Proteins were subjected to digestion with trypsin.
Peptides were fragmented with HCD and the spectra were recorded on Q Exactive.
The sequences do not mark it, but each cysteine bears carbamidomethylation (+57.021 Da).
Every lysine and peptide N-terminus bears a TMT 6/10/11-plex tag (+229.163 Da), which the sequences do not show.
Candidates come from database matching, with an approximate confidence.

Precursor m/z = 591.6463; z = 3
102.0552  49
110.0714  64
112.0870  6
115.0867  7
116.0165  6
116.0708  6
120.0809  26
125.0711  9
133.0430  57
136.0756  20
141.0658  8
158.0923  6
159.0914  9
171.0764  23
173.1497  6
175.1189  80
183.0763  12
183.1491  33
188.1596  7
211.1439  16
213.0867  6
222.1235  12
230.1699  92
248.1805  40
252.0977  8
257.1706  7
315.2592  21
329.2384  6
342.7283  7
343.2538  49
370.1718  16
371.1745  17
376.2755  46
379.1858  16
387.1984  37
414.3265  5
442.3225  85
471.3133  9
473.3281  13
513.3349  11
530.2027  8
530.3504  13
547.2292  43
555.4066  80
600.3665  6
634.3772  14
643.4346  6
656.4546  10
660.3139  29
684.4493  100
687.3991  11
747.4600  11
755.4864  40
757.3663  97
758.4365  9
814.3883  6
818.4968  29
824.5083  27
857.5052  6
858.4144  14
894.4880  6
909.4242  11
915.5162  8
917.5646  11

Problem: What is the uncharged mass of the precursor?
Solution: Result 1771.917 Da; calc: (m/z − 1.00728) × 3.

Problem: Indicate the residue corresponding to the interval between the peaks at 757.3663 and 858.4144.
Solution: The observed gap, 101.0481, agrees with the residue mass of threonine (T), 101.0477.

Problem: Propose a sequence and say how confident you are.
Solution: IVIEACTPLCPDR (99%)

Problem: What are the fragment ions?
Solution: 175.1189 (y1 +R) | 387.1984 (y3 +PD) | 547.2292 (y4 +C) | 660.3139 (y5 +L) | 757.3663 (y6 +P) | 379.1858 (y6^2+) | 858.4144 (y7 +T) | 343.2538 (b1 +I) | 442.3225 (b2 +V) | 555.4066 (b3 +I) | 684.4493 (b4 +E) | 755.4864 (b5 +A) | 915.5162 (b6 +C) | 158.0923 (y1-NH3) | 370.1718 (y3-NH3) | 530.2027 (y4-NH3) | 315.2592 (a1) | 414.3265 (a2) | 656.4546 (a4) | 183.1491 (int. PL-CO) | 211.1439 (int. PL) | 213.0867 (int. PD) | 371.1745 (int. PLC) | 102.0552 (imm E) | 112.0870 (imm R-NH3) | 133.0430 (imm C(cam)) | 230.1699 (cleaved tag)

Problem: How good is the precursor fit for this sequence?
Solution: We calculate m/z 591.6461, so the error is +0.4 ppm.

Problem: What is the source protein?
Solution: Cystatin domain-containing protein (LOC109194353, A0A669BRP4), residues 153 to 165.